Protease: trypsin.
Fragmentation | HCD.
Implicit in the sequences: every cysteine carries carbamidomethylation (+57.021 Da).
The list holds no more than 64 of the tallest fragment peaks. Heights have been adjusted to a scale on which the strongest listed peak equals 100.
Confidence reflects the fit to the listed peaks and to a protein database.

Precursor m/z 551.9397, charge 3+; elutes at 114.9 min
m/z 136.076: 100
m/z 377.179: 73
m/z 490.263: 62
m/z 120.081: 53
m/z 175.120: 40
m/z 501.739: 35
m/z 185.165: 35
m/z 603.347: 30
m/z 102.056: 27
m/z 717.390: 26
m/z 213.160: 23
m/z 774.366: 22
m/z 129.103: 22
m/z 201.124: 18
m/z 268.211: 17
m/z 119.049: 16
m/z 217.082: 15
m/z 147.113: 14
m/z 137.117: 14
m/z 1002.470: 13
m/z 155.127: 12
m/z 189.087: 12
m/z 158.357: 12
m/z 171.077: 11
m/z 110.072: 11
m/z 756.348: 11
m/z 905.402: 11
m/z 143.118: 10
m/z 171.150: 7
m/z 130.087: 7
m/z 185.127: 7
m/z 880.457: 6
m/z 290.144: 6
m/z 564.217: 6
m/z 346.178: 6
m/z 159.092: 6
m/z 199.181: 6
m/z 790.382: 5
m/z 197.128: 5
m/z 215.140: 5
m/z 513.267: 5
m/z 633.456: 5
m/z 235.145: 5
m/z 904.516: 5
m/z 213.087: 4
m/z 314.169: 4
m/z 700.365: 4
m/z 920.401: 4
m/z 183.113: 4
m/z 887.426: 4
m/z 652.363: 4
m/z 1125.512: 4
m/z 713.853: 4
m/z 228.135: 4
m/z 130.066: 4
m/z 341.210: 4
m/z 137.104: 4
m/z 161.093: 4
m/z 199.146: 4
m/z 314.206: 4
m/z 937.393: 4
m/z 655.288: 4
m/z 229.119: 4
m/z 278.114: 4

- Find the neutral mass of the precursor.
  1652.797 Da, i.e. (m/z − 1.00728) × 3.

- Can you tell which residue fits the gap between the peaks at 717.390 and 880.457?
  The gap is 163.067, which matches tyrosine (Y), residue mass 163.063.

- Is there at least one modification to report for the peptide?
  None.

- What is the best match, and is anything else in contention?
  VLTSEDEYNLLSDR (almost certain)

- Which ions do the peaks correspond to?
  y1 +R = 175.12, y2 +D = 290.14, y3 +S = 377.18, y4 +L = 490.26, y5 +L = 603.35, y6 +N = 717.39, y7 +Y = 880.46, b2 +VL = 213.16, b3 +T = 314.21, y6-NH3 = 700.37, b7-H2O = 756.35, a2 = 185.17, TS-CO internal = 161.09, TS-H2O internal = 171.08, LS-H2O internal = 183.11, TS internal = 189.09, LT-H2O internal = 197.13, LS internal = 201.12, LT internal = 215.14, SE internal = 217.08, NL internal = 228.14, YN internal = 278.11, imm E = 102.06, imm Y = 136.08